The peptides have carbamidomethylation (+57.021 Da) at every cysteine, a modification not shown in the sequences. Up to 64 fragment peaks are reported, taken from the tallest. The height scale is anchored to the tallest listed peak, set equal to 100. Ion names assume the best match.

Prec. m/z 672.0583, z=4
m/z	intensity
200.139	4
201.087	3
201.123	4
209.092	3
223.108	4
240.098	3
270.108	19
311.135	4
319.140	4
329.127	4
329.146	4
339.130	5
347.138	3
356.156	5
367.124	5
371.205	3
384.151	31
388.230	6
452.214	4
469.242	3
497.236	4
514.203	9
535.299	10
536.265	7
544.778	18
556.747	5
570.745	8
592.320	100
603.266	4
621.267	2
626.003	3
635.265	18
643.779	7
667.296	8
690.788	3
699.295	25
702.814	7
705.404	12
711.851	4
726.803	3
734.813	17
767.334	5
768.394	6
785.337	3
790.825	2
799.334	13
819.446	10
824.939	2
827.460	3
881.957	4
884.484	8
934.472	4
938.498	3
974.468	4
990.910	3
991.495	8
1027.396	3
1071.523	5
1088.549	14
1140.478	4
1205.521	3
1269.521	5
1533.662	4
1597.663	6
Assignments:
y3: 388.230
y4: 535.299
y5: 592.320
y6: 705.404
y7: 819.446
y8: 934.472
y9: 991.495
y10: 1088.549
y10++: 544.778
b2: 201.123
b8: 1027.396
b8++: 514.203
b9: 1140.478
b9++: 570.745
b10: 1269.521
b10++: 635.265
b11++: 699.295
b12++: 734.813
b13: 1597.663
b13++: 799.334
b17++: 990.910
y3-NH3: 371.205
y9-NH3: 974.468
y10-NH3: 1071.523
y10-NH3++: 536.265
b10-CH4SO: 1205.521
b11-NH3++: 690.788
b13-CH4SO: 1533.662
b13-NH3++: 790.825
internal AE: 201.087
internal PGD: 270.108
internal EQA-H2O: 311.135
internal GFN: 319.140
internal EQA: 329.146
internal PGDN: 384.151
internal PGDNI: 497.236
Peptide: SIEM(+15.99)HHEM(+15.99)IEQAEPGDNIGFNVR (confident)
Modified residues: oxidation on M4 and oxidation on M8 | Molecular formula: C112H173N33O40S2 | Monoisotopic mass: 2684.1959 Da | Precursor mass error: +3.0 ppm | Matched intensity: 77% | Bond coverage: 14 of 22 | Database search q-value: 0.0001 | Protein: Elongation factor 1-alpha (tuf, O27132) | Residues: 260-282 | Taxon: Methanothermobacter thermautotrophicus | Precursor neutral mass: 2684.204 Da | Order taken from the database: S1-I2, E3-M8, N21-R23

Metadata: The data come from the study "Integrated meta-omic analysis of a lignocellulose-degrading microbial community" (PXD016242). Experimental condition: organism: SEM1b microbial consortium (Ruminiclostridium thermocellum, Coprothermobacter proteolyticus, Methanothermobacter thermautotrophicus and others); material: cells from culture; medium: spruce cellulose medium; time: 23 h. Enzyme used for proteolysis: trypsin. MS instrument: Q Exactive | fragmentation: HCD.